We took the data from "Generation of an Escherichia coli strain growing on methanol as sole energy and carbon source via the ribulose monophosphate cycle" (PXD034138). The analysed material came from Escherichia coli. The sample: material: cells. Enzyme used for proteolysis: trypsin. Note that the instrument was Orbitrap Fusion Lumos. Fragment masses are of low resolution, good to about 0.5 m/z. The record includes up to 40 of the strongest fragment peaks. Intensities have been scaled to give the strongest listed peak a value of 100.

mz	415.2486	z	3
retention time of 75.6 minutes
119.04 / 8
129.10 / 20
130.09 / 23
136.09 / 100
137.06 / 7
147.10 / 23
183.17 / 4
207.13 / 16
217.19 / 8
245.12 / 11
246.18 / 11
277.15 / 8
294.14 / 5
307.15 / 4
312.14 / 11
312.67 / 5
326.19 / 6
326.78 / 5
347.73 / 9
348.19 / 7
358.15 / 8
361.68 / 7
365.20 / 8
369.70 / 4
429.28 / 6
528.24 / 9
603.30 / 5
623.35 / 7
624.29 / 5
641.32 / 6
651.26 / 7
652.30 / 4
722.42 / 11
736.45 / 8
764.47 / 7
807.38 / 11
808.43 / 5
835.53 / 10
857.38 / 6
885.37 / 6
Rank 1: YAHRIPFLVK - 99%
Modified residues: none
Formula: C61H94N16O12
Monoisotopic mass: 1242.7237 Da
Explained intensity: 58%
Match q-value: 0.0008
Precursor neutral mass: 1242.724 Da
Peak assignments: 129.10 (y(1)-H2O), 130.09 (y(1)-NH3), 136.09 (imm Y), 147.10 (y(1)), 207.13 (a(2)), 217.19 (b(2)-H2O), 246.18 (y(2)), 312.14 (b(5)-H2O++), 369.70 (b(6)++), 528.24 (b(4)), 603.30 (y(5)), 623.35 (b(5)-H2O), 641.32 (b(5)), 885.37 (b(7))